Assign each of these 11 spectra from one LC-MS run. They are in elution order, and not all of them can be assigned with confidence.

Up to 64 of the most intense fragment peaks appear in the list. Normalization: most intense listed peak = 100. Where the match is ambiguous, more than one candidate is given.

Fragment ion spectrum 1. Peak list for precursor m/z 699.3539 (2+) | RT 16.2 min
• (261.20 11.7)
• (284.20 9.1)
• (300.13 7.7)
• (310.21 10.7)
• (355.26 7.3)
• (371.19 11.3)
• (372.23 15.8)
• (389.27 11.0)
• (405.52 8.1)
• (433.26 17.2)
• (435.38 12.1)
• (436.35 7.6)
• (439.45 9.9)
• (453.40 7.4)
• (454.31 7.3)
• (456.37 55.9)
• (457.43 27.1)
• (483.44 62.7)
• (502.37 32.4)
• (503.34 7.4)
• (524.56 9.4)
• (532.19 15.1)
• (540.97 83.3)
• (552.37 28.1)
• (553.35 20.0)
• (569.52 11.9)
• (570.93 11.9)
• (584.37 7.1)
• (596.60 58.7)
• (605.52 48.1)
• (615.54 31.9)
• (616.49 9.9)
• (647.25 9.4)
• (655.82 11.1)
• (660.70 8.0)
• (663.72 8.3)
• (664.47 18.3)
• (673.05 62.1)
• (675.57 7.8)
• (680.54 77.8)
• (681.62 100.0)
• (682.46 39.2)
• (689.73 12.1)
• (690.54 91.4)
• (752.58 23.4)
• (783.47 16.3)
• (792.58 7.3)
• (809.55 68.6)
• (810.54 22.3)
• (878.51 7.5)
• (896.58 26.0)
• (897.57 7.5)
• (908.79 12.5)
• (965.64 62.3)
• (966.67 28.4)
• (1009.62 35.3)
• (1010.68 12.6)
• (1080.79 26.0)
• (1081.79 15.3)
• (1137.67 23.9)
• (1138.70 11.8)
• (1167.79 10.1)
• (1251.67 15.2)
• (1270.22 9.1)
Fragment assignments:
- y2, 261.20
- b3-H2O, 300.13
- y3-NH3, 372.23
- y3, 389.27
- y7^2+, 405.52
- b4, 433.26
- y9^2+, 483.44
- y4, 502.37
- y4 M+1, 503.34
- y10^2+, 540.97
- b11^2+, 569.52
- y11^2+, 605.52
- y5, 615.54
- y5 M+1, 616.49
- precursor-H2O^2+, 690.54
- y6, 752.58
- b8, 783.47
- y7-NH3, 792.58
- y7, 809.55
- y7 M+1, 810.54
- b9-H2O, 878.51
- b9, 896.58
- b9 M+1, 897.57
- y8, 908.79
- y9, 965.64
- y9 M+1, 966.67
- b10, 1009.62
- b10 M+1, 1010.68
- y10, 1080.79
- y10 M+1, 1081.79
- b11, 1137.67
- b11 M+1, 1138.70
- b12, 1251.67
Candidates, best first:
  STEN[Deamidated]GVGHLLQNK [99%]
Cleavages seen: 11 of 12 | Organism: Trypanosoma brucei

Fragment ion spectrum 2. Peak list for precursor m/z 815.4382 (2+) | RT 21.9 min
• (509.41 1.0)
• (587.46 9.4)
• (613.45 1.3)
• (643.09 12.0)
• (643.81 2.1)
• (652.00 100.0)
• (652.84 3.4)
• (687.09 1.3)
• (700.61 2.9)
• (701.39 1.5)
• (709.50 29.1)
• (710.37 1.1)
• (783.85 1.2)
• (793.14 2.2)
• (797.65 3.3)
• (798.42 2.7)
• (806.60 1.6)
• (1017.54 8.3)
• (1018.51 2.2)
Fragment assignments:
- y9^2+, 587.46
- y10-H2O^2+, 643.09
- y10^2+, 652.00
- y11^2+, 709.50
- y8, 1017.54
- y8 M+1, 1018.51
Candidates, best first:
  VLN[Deamidated]ERPLQNQYVR [90%]
Cleavages seen: 4 of 12 | Organism: Trypanosoma brucei

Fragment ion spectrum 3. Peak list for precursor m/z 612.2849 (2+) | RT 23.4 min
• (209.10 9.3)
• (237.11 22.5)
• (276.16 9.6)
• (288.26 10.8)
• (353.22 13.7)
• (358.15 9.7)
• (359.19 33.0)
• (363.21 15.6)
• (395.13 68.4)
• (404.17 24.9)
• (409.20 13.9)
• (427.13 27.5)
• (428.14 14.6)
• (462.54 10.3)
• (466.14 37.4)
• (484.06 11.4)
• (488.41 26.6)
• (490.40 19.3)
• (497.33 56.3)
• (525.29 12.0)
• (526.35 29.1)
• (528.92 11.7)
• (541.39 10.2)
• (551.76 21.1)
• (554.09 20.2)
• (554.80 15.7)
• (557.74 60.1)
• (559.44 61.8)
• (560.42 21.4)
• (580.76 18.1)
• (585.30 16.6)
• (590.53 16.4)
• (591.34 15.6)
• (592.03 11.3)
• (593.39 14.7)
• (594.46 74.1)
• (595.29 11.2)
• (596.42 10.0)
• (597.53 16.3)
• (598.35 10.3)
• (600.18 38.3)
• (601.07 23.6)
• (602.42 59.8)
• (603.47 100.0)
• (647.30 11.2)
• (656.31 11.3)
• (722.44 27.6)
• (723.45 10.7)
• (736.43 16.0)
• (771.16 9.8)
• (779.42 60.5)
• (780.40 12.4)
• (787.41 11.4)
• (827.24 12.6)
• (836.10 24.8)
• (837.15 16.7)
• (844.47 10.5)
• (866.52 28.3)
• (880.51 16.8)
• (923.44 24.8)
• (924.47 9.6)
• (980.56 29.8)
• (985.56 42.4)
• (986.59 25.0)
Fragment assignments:
- y2, 288.26
- b5, 358.15
- y3, 359.19
- b6-H2O, 427.13
- y9^2+, 462.54
- y4, 488.41
- y11^2+, 526.35
- y5-H2O, 541.39
- y12^2+, 554.80
- y5, 559.44
- y5 M+1, 560.42
- precursor-H2O^2+, 603.47
- b8-H2O, 647.30
- y6, 722.44
- y6 M+1, 723.45
- b9, 736.43
- y7, 779.42
- y7 M+1, 780.40
- y8, 866.52
- y9, 923.44
- y9 M+1, 924.47
- y10, 980.56
Candidates, best first:
  N[Deamidated]GAGGSGYAEALR [98%]
Cleavages seen: 11 of 12 | Organism: Trypanosoma brucei

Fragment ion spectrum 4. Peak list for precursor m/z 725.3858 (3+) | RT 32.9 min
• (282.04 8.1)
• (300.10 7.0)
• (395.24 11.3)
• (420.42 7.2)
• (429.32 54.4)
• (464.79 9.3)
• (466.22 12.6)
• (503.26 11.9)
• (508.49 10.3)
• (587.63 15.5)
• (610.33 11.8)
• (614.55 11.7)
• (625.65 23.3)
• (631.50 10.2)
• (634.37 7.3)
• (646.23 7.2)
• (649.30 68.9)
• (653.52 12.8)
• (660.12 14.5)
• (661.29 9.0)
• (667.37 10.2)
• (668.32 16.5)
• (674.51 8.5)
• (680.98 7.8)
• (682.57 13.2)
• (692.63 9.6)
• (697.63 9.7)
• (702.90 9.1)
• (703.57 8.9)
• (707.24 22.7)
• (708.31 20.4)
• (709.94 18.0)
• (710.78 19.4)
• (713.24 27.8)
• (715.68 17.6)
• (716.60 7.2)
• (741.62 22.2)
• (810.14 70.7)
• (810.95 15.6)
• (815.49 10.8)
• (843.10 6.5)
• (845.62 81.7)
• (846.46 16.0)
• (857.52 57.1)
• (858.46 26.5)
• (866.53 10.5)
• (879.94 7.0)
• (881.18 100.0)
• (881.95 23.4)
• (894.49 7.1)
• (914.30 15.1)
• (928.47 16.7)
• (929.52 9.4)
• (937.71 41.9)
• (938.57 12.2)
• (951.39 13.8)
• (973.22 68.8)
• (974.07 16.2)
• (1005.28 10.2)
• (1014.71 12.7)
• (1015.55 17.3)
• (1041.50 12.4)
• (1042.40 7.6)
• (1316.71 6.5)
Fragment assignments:
- b3, 300.10
- b4-H2O, 395.24
- y7^2+, 429.32
- y8^2+, 464.79
- b5-H2O, 466.22
- y4, 503.26
- y9^2+, 508.49
- y17^3+, 625.65
- y5 or y11^2+, 631.50
- y18^3+, 649.30
- y12^2+, 660.12
- b14^2+, 707.24
- y13^2+, 741.62
- y14^2+, 810.14
- y15^2+, 845.62
- y7, 857.52
- y7 M+1, 858.46
- y16^2+, 881.18
- b9-H2O, 894.49
- y8, 928.47
- y8 M+1, 929.52
- y17^2+, 937.71
- y18^2+, 973.22
- y9, 1015.55
- b10-H2O, 1041.50
- b10-H2O M+1, 1042.40
- b13, 1316.71
Candidates, best first:
  EVALAAHYGFVSAPEQSLRK picked at isotope +1 [99%]
Cleavages seen: 12 of 19 | Organism: Trypanosoma brucei

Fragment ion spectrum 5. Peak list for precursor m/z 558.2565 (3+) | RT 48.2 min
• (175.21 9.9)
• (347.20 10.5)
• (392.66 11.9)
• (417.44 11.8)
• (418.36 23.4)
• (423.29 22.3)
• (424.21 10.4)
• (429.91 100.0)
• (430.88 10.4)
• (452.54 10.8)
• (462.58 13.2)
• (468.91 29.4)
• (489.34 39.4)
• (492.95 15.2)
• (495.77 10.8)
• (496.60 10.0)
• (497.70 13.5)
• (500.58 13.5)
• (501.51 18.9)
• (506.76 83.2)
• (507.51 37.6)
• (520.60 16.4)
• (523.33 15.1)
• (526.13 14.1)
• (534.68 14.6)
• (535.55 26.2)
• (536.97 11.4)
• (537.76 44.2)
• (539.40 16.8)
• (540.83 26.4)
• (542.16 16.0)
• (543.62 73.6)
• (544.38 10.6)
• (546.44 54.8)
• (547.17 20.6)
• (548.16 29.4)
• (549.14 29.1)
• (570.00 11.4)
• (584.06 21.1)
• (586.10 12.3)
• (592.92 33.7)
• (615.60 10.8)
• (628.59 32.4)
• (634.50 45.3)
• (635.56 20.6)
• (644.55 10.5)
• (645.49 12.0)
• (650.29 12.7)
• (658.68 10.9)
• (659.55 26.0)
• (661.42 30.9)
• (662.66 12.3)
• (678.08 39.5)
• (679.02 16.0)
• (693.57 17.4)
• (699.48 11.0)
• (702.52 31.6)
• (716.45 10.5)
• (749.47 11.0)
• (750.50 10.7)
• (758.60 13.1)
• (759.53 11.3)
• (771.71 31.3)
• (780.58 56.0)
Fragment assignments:
- y1, 175.21
- y3, 347.20
- y4, 418.36
- b4, 423.29
- y5, 489.34
- b9^2+, 506.76
- b11^2+, 592.92
- b12^2+, 628.59
- y7, 661.42
- b14^2+, 699.48
- y13^2+, 702.52
- y15^2+, 780.58
Candidates, best first:
  LGVDMTELDTAAAATR and a calcium ion in place of two protons (+37.947 Da), position not fixed by the fragments [90%]
Organism: Trypanosoma brucei

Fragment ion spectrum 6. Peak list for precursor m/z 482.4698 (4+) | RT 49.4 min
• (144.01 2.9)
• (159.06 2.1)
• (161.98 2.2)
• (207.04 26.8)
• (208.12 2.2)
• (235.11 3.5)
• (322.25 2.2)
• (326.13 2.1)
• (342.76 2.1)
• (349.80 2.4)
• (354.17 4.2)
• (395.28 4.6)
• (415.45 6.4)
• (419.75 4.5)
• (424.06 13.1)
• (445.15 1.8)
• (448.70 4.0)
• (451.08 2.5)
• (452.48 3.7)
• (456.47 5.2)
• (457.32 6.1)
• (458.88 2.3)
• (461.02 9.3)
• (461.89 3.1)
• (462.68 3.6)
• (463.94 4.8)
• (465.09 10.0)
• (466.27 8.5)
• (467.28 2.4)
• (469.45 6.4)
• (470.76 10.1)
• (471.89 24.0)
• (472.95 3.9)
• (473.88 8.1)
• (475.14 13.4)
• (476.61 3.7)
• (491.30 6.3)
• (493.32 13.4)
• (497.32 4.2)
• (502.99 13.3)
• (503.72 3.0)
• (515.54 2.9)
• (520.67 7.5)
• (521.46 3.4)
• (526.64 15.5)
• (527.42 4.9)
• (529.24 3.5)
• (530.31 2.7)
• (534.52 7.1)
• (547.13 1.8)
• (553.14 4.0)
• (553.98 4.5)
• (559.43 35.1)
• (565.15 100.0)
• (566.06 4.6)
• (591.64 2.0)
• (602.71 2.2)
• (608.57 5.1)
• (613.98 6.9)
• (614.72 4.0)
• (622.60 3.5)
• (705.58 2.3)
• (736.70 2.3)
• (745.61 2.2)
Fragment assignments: none made
Candidates, best first: unassigned

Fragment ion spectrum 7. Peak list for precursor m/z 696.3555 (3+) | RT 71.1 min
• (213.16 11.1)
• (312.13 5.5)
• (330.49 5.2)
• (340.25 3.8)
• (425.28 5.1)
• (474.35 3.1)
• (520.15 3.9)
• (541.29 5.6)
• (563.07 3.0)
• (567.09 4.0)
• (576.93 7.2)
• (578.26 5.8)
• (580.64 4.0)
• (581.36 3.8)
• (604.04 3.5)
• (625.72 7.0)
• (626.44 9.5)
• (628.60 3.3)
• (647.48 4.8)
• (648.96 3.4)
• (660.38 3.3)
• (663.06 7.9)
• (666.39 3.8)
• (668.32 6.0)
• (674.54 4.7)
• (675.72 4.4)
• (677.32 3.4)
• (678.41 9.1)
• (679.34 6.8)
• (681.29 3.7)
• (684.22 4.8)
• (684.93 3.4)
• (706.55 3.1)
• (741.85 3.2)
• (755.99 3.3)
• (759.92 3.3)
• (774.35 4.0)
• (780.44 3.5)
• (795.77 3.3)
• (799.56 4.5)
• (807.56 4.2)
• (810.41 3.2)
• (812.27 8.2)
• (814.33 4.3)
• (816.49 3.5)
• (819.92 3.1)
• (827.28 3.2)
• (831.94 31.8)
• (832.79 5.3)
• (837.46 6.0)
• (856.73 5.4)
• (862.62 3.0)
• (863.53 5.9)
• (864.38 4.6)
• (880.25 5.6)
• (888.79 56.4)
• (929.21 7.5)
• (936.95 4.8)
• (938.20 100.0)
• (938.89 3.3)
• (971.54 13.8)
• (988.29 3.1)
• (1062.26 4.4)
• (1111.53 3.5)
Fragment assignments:
- b2, 213.16
- b3, 312.13
- b4, 425.28
- y11^2+, 660.38
- y13^2+, 774.35
- y14^2+, 831.94
- y15^2+, 888.79
- y16^2+, 938.20
- b10, 1111.53
Candidates, best first:
  VLVLDEVDDLLSTN[Deamidated]HFEK [85%]
Cleavages seen: 6 of 17 | Organism: Trypanosoma brucei

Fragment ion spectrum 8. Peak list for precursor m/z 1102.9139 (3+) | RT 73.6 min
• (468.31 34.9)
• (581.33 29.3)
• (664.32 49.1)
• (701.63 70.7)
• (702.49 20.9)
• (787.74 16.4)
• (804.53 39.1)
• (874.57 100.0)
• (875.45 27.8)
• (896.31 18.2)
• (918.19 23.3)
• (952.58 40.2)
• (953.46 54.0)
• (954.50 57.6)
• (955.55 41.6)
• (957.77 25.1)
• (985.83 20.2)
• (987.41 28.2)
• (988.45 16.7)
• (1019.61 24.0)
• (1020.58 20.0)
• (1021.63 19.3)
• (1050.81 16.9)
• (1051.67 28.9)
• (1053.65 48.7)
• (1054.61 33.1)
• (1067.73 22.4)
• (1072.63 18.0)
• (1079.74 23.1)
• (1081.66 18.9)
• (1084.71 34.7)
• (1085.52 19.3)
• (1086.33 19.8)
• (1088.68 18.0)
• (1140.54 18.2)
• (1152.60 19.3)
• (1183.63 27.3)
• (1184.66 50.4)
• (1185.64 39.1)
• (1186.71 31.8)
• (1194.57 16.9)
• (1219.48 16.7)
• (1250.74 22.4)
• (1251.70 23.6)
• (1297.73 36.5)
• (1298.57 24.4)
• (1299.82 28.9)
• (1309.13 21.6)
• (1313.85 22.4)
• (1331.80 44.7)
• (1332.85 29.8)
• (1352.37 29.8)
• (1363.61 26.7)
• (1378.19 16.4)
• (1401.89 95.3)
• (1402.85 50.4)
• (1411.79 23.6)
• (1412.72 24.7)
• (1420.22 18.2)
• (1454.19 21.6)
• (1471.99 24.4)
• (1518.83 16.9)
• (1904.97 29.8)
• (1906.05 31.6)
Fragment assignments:
- y4, 468.31
- y5, 581.33
- b19^2+, 953.46
- y22^2+, 1067.73
- y11, 1079.74
- y24^2+, 1152.60
- y26-H2O^2+, 1251.70
- y27^2+, 1309.13
- b28^2+, 1363.61
- b29^2+, 1420.22
- b14, 1471.99
- b19, 1904.97
- b19 M+1, 1906.05
Candidates, best first:
  YINIVSPTDVAANISAGAM[Oxidation]PPEAN[Deamidated]VAAALPVPR [55%]
  YINIVSPTDVAAN[Deamidated]ISAGAM[Oxidation]PPEANVAAALPVPR [30%]
Organism: Trypanosoma brucei

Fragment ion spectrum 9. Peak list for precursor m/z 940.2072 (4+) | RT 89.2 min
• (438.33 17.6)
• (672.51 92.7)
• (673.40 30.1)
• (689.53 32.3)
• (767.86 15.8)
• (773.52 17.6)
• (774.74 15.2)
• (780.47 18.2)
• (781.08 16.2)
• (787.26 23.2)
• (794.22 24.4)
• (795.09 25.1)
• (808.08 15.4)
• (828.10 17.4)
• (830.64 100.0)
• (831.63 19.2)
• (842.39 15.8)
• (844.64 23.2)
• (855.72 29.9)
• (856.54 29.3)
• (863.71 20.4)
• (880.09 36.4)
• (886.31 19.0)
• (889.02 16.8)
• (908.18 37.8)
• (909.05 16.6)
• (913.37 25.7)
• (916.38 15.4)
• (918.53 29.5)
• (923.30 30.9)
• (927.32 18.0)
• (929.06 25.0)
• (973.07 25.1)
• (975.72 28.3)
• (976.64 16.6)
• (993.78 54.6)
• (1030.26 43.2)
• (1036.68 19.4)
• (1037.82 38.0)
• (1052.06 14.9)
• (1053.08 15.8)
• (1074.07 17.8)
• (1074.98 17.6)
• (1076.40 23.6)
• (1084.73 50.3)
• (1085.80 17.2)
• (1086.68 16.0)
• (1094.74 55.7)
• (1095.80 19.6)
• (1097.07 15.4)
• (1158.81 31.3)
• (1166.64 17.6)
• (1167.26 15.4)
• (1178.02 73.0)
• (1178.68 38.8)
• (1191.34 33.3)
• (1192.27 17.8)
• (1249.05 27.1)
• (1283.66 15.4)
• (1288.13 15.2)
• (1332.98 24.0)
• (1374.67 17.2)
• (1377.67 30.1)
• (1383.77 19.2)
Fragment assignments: none made
Candidates, best first: not identified

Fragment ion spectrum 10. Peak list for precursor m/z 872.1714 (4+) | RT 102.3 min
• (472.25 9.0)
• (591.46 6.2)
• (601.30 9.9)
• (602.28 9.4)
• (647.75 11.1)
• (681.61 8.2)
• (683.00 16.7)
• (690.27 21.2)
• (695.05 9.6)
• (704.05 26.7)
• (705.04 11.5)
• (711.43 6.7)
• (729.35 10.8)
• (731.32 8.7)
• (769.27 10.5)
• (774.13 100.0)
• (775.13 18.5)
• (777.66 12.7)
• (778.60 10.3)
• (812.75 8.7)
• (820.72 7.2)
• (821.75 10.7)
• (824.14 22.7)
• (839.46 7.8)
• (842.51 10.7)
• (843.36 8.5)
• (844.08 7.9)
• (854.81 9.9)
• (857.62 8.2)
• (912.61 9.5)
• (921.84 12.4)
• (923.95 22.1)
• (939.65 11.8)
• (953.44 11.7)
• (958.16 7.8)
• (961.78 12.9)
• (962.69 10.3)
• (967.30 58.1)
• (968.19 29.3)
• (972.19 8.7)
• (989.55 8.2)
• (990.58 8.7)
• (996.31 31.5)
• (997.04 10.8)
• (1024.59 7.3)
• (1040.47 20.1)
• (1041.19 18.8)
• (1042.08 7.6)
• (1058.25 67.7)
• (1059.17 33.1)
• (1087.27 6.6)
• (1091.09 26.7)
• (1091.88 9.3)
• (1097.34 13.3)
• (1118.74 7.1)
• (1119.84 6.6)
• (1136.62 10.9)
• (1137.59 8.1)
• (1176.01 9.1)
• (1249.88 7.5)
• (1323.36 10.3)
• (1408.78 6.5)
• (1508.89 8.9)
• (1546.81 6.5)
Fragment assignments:
- y3, 472.25
- y4, 601.30
- y5-H2O, 711.43
- y5, 729.35
- y12^2+, 774.13
- b14^2+, 820.72
- y6, 842.51
- b7, 857.62
- y15^2+, 923.95
- b8-H2O, 953.44
- y16-H2O^2+, 958.16
- y16^2+, 967.30
- y7, 989.55
- y25^3+, 996.31
- y17^2+, 1040.47
- y26^3+, 1058.25
- y27^3+, 1091.09
- y18^2+, 1097.34
- y8, 1136.62
- y8 M+1, 1137.59
- b21^2+, 1176.01
- y12, 1546.81
Candidates, best first:
  NTVWGLWNEGNLFSLSVPELAFFLQEHC[Carbamidomethyl]R with a sodium ion in place of a proton (+21.982 Da) (unlocalised) [90%]
Organism: Trypanosoma brucei

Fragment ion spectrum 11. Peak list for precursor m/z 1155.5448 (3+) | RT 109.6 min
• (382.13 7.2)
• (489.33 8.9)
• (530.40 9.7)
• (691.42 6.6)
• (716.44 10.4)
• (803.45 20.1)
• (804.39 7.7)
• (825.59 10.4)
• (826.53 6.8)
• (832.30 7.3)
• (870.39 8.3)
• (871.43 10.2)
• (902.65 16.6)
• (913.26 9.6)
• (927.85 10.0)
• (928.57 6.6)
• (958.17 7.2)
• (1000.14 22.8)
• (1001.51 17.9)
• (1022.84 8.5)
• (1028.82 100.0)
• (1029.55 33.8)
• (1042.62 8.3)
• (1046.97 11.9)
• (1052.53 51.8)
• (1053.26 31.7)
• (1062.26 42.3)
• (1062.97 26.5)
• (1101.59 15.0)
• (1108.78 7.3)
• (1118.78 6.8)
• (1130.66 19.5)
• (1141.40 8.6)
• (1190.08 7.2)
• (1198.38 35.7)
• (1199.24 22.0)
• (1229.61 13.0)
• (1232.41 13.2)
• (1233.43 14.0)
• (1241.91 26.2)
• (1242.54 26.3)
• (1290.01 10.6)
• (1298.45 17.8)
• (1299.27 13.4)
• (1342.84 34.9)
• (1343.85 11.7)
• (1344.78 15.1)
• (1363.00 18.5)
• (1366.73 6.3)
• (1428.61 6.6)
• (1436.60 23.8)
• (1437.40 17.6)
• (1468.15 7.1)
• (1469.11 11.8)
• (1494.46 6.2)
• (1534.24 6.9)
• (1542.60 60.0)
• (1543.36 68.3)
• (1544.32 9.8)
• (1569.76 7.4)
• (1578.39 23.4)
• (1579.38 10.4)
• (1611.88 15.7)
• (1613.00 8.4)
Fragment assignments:
- b3, 382.13
- y5, 530.40
- y7, 716.44
- y8, 803.45
- y8 M+1, 804.39
- y16^2+, 825.59
- b7, 870.39
- y9, 902.65
- y18^2+, 1000.14
- y10, 1001.51
- b9-H2O, 1052.53
- b17-H2O^2+, 1053.26
- b17^2+, 1062.26
- b18^2+, 1118.78
- y11, 1130.66
- y21^2+, 1198.38
- y12, 1229.61
- y22^2+, 1241.91
- y23^2+, 1298.45
- y13, 1342.84
- y13 M+1, 1343.85
- y24^2+, 1363.00
- y25^2+, 1436.60
- b25^2+, 1468.15
- y27^2+, 1542.60
Candidates, best first:
  YFAPDFEISPWIWYPGDIVEVVSGEGIGQR and a potassium ion in place of a proton (+37.956 Da), position not fixed by the fragments [90%]
Organism: Trypanosoma brucei

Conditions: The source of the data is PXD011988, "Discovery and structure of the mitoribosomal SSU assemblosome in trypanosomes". Taxonomy: Trypanosoma brucei brucei TREU927. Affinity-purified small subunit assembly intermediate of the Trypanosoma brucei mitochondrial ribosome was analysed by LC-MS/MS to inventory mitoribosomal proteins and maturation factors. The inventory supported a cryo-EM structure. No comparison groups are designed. Peptides were produced with trypsin as the protease. Which instrument? LTQ Orbitrap Elite. Low-resolution MS/MS; allow 0.5 m/z on fragment masses.